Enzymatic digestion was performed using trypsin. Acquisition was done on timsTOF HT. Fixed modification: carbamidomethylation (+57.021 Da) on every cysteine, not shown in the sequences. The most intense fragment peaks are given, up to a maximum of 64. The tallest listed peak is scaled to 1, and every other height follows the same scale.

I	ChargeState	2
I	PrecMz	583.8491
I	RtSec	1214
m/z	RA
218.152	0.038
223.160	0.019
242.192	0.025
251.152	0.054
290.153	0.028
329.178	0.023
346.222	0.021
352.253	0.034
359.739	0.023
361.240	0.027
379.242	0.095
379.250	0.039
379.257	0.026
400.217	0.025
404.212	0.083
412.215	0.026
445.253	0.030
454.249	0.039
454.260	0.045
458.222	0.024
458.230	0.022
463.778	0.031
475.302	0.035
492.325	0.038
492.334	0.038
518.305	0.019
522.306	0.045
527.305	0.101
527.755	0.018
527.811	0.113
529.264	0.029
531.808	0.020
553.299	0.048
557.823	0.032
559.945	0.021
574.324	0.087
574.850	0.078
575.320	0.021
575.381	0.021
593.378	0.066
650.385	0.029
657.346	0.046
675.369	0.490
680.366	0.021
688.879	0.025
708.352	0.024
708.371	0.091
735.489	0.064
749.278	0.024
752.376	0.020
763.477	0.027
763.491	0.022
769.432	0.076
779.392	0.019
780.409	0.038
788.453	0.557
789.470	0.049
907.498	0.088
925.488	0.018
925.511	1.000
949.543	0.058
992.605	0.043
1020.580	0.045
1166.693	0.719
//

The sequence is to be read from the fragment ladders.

The precursor has m/z 583.8491 and charge 2+, which gives a neutral mass of 1165.684 Da.

y-ion ladder, read starting at the C-terminus, from H2O plus a proton (19.018):
y2 218.152: +199.134 = a gap consistent with A + K
y(n) 404.212: +186.060 = a gap consistent with W, or A + D, or E + G
y(n) 574.324: +170.112 = a gap consistent with A + V, or G + L/I
y(n) 675.369: +101.045 = T
y(n) 788.453: +113.084 = L/I
y(n) 925.511: +137.058 = H
From the last y ion up to MH+: 241.18 = a gap consistent with K + L/I

Beginning at a proton (1.007), read the b ions from the N-terminus:
b(n) 379.242: +378.235 = an unresolved gap
b(n) 492.325: +113.083 = L/I
b(n) 593.378: +101.053 = T
b(n) 650.385: +57.007 = G
b(n) 763.477: +113.092 = L/I
b(n) 949.543: +186.066 = a gap consistent with W, or A + D, or E + G
b(n) 1020.580: +71.037 = A
From the last b ion to the whole peptide (MH+, less water): 128.10 = K

These singly charged ions give only part of the sequence: (241.18 Da)HLTGL(186.066 Da)AK. Leu and Ile weigh the same, so both are written L.

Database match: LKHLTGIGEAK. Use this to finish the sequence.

- LK: calculated 241.179, observed 241.18
- GE: calculated 186.064, observed 186.066
Peptide mass: 1165.682 Da (calculated).

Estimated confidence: 99%
Assignments:
218.152: y2
404.212: y4
574.324: y6
675.369: y7
788.453: y8
925.511: y9
527.305: y10^2
379.242: b3
492.325: b4
593.378: b5
650.385: b6
763.477: b7
949.543: b9
1020.580: b10
329.178: y3-H2O
657.346: y7-H2O
907.498: y9-H2O
454.249: y9-H2O^2
518.305: y10-H2O^2
361.240: b3-H2O
475.302: b4-NH3
735.489: a7
574.850: precursor-H2O^2
1166.693: precursor
251.152: internal HL
527.811: y10^2 iso1